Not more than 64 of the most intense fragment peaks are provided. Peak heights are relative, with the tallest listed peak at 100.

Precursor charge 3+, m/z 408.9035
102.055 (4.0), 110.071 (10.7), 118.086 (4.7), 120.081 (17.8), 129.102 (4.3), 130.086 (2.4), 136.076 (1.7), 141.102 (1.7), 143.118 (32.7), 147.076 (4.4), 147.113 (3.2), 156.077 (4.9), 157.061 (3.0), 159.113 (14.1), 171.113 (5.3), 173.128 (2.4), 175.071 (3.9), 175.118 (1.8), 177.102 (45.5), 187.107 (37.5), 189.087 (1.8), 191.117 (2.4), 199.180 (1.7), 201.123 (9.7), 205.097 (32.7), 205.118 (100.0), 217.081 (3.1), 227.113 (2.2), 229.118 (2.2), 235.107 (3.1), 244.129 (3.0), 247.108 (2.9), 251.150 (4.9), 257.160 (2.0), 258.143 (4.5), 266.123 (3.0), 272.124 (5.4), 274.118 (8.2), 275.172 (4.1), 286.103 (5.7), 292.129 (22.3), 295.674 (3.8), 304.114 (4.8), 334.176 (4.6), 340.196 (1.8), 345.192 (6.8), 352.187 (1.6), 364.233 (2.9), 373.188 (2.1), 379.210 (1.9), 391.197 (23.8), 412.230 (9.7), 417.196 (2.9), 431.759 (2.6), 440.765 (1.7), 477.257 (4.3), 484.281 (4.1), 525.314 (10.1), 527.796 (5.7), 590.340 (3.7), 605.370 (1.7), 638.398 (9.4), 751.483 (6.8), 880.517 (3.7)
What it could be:
1) GLSSELLLHQK [almost certain]
Elemental formula: C54H93N15O17
Calculated mass: 1223.6874 Da
Precursor mass error: +1.0 ppm
Share of listed intensity explained: 26%
Cleavages seen: 9 of 10
Peptide ends: one end was not made by the enzyme
Residues the ladder does not order: G1-L2
Annotation: 143.118 [a2+] | 110.071 [imm(H)] | 525.314 [y4+] | 412.230 [y3+] | 638.398 [y5+] | 751.483 [y6+] | 527.796 [y9++] | 286.103 [int(SSE-H2O)] | 171.113 [b2+] | 304.114 [int(SSE)] | 258.143 [b3+] | 129.102 [y1-H2O+] | 484.281 [y8++] | 275.172 [y2+] | 102.055 [imm(E)] | 880.517 [y7+] | 147.113 [y1+] | 417.196 [int(LSSE)] | 364.233 [int(LLH)] | 431.759 [y7-H2O++] | 130.086 [y1-NH3+] | 257.160 [y2-H2O+] | 379.210 [int(LHQ)] | 440.765 [y7++]

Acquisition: Conditions of this sample: run type: standard; material: synthetic tryptic peptide pool. MS/MS on Orbitrap Fusion ETD, fragmentation by HCD. These are synthetic peptides, not a digest.